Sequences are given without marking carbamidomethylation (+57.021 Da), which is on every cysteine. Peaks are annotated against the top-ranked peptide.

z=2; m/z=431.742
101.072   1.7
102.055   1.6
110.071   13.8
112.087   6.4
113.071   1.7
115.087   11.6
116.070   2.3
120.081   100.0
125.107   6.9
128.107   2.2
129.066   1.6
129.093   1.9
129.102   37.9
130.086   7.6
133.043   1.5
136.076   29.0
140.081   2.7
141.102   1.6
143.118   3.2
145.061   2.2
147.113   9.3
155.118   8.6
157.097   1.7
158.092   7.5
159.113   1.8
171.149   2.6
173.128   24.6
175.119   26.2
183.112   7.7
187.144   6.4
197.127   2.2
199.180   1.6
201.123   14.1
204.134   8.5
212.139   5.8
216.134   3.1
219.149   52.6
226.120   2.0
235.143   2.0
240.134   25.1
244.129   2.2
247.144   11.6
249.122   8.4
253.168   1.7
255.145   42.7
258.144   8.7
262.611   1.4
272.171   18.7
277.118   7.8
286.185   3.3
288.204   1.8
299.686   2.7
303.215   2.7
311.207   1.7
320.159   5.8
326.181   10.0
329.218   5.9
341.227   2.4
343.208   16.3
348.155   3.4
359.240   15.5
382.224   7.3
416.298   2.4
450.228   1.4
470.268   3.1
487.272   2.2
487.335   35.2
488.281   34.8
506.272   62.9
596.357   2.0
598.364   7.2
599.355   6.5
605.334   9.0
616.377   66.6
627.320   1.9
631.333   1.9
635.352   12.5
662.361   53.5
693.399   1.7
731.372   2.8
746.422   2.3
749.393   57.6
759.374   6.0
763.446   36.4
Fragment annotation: 175.119 y1 +R; 272.171 y2 +P; 343.208 y3 +A; 506.272 y4 +Y; 605.334 y5 +V; 662.361 y6 +G; 749.393 y7 +S; 201.123 b2 +LS; 258.144 b3 +G; 158.092 y1-NH3; 255.145 y2-NH3; 326.181 y3-NH3; 183.112 b2-H2O; 240.134 b3-H2O; 173.128 a2; 226.120 int SGV-H2O; 244.129 int SGV; 320.159 int GVY; 112.087 R-NH3 immonium; 136.076 Y immonium
Candidates:
1. LSGVYAPR (99%)
Modifications: none | Chemical formula: C39H63N11O11 | Monoisotopic mass: 861.4709 Da | Intensity explained: 41% | Cleavages seen: 7 of 7 | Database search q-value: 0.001 | Stretches of unproven order: none

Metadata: Sample species: Neurospora crassa. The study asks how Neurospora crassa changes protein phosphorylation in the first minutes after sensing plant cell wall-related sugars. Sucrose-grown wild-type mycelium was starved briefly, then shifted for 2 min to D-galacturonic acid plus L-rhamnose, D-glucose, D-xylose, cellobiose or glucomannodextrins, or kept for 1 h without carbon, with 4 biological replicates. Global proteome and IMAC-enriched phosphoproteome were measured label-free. Protease: trypsin. Measurements were performed with Q Exactive as the instrument.